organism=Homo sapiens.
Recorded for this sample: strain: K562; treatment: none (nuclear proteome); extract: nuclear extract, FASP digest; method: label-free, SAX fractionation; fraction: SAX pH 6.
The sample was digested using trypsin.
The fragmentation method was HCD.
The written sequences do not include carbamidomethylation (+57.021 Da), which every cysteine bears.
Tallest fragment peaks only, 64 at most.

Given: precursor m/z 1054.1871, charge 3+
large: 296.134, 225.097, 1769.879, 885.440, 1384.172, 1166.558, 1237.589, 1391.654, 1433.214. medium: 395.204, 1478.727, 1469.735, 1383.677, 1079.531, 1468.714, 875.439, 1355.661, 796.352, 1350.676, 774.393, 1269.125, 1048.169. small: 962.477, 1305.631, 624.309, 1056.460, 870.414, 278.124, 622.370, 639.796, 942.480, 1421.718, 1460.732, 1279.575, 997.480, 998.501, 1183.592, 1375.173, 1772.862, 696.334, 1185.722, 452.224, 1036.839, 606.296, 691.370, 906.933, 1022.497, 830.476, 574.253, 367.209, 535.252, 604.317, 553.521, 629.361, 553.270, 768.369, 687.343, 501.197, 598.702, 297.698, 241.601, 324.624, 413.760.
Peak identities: 296.134 is b3 | 225.097 is b2 | 1769.879 is y19 | 885.440 is y19 2+ | 1384.172 is y29 2+ isotope | 1166.558 is y12 | 1237.589 is y13 | 1391.654 is b14 | 1433.214 is y30 2+ | 395.204 is b4 | 1478.727 is y16 | 1383.677 is y29 2+ | 1079.531 is y11 | 1468.714 is y31 2+ | 875.439 is y9 | 796.352 is b9 | 1350.676 is y14 | 774.393 is y8 | 1269.125 is y26 2+ | 1048.169 is precursor-H2O 3+ | 962.477 is b20 2+ | 624.309 is b7 | 870.414 is b18 2+ | 278.124 is b3-H2O | 639.796 is b13 2+ | 1421.718 is y15 | 1460.732 is y16-H2O | 1375.173 is y29-NH3 2+ | 696.334 is b14 2+ | 452.224 is b5 | 606.296 is b7-H2O | 1022.497 is y10 | 574.253 is b12-H2O 2+ | 367.209 is a4 | 535.252 is b6-H2O | 553.270 is b6 | 687.343 is b14-H2O 2+
Match: SHAVGTAGDMHTLLPGHGALASGFTGPMSLGGR (confident, 99%)
Chemical formula: C135H214N42O42S2; Theoretical neutral mass: 3159.5342 Da; Intensity explained: 82%; Backbone bonds with an ion: 18 of 32; Protein: Transcription factor E2-alpha (TCF3, P15923); Protein positions: 406-438; Species: Homo sapiens; Precursor neutral mass: 3159.539 Da; Order taken from the database: S1-H2, G8-D9, M10-L13, P15-H17, G26-R33